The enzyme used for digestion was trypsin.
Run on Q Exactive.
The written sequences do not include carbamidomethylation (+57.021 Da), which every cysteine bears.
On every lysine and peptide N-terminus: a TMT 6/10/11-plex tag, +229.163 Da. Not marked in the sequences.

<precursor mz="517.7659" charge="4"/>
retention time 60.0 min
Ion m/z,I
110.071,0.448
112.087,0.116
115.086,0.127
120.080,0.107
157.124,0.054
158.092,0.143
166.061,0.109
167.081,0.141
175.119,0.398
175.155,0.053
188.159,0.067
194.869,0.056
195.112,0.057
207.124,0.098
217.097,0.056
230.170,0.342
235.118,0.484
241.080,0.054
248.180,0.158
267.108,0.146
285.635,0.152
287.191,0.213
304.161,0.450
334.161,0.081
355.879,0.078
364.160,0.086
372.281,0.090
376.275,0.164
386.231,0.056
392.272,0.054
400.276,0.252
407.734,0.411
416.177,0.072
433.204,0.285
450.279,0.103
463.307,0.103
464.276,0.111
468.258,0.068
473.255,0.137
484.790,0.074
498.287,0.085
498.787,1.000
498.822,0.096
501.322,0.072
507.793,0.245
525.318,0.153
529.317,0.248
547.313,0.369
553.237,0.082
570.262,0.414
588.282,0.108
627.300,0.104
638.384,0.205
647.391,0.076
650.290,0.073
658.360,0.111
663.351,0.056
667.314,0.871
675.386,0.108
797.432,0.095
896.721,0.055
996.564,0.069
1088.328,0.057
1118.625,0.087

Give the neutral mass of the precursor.
Evaluating 4 × (m/z − 1.00728) gives 2067.034 Da.

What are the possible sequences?
1) GLEERLS(+79.97)PPLPHEER (0.99)

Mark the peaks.
immonium H 110.071, immonium R-NH3 112.087, y1-NH3 158.092, y1 175.119, int PP 195.112, int PH-CO 207.124, cleaved tag 230.170, int PH 235.118, int HE 267.108, y4^2 285.635, b1 287.191, y2 304.161, y5^2 334.161, int PHE 364.160, a2 372.281, b2 400.276, b5^2 407.734, y3-NH3 416.177, y3 433.204, b6^2 464.276, b7-H3PO4^2 498.787, a3 501.322, b3 529.317, b8-H3PO4^2 547.313, y4-NH3 553.237, y4 570.262, y5-NH3 650.290, b4 658.360, y5 667.314, b5-NH3 797.432, b7-H3PO4 996.564